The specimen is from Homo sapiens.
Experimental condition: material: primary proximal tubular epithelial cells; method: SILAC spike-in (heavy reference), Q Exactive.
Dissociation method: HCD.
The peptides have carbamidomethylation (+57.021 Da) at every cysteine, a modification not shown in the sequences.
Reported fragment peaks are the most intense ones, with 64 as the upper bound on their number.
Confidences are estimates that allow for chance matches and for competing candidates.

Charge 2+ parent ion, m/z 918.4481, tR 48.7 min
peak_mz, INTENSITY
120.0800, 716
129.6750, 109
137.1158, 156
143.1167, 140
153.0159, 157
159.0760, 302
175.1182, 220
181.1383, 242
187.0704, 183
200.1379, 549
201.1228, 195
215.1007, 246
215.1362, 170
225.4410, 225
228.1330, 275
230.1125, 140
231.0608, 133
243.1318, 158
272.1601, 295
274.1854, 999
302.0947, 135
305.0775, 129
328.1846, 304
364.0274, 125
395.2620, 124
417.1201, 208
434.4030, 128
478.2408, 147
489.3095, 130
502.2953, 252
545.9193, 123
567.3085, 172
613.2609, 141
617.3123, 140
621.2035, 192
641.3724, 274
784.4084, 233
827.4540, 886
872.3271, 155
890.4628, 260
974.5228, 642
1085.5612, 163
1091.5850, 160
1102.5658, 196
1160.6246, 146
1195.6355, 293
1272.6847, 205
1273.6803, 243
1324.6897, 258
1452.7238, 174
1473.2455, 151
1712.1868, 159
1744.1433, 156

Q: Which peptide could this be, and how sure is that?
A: DADDFGLQFPLDLDVR (confidence 99%)

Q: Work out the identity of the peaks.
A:
| m/z | ion |
|---|---|
| 120.0800 | imm F |
| 159.0760 | a(2) |
| 175.1182 | y(1) |
| 187.0704 | b(2) |
| 274.1854 | y(2) |
| 302.0947 | b(3) |
| 328.1846 | int(LDV) |
| 417.1201 | b(4) |
| 502.2953 | y(4) |
| 617.3123 | y(5) |
| 621.2035 | b(6) |
| 827.4540 | y(7) |
| 974.5228 | y(8) |
| 1085.5612 | y(9)-NH3 |
| 1102.5658 | y(9) |
| 1272.6847 | y(11) |
| 1273.6803 | y(11) isotope |

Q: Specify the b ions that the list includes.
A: b2, b3, b4 and b6.